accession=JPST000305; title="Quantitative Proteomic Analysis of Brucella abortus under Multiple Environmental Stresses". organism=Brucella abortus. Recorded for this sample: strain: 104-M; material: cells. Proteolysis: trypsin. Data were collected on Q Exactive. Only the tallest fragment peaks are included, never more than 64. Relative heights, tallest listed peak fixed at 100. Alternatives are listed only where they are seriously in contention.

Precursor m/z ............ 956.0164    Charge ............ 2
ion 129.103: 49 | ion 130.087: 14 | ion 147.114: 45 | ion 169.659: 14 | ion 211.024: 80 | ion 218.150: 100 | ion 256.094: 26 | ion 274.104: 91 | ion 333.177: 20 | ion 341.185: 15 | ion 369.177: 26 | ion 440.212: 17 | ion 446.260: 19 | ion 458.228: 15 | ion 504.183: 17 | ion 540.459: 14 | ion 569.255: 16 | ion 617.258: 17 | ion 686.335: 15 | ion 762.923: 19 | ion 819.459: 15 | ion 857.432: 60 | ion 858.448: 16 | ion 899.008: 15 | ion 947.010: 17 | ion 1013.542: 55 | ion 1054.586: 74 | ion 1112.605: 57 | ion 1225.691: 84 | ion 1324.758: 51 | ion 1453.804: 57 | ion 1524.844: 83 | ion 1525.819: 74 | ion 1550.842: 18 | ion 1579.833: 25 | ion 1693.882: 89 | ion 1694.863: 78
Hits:
1. DGTIAEVLVRPGEQIDAK (confidence 0.99)
Error: +3.8 ppm | Explained intensity: 74% | Bond coverage: 12 of 17 | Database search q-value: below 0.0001 | Protein: Pyruvate carboxylase (pyc, Q57BA2) | Organism: Brucella abortus
Peaks accounted for: 147.114 [y1], 218.150 [y2], 333.177 [y3], 446.260 [y4], 857.432 [y8], 1013.542 [y9], 1112.605 [y10], 1225.691 [y11], 1324.758 [y12], 1453.804 [y13], 1524.844 [y14], 762.923 [y14^2+], 819.459 [y15^2+], 274.104 [b3], 458.228 [b5], 686.335 [b7], 1054.586 [b10], 1693.882 [b16], 129.103 [y1-18], 130.087 [y1-17], 256.094 [b3-18], 369.177 [b4-18], 440.212 [b5-18], 569.255 [b6-18], 947.010 [prec-18^2+]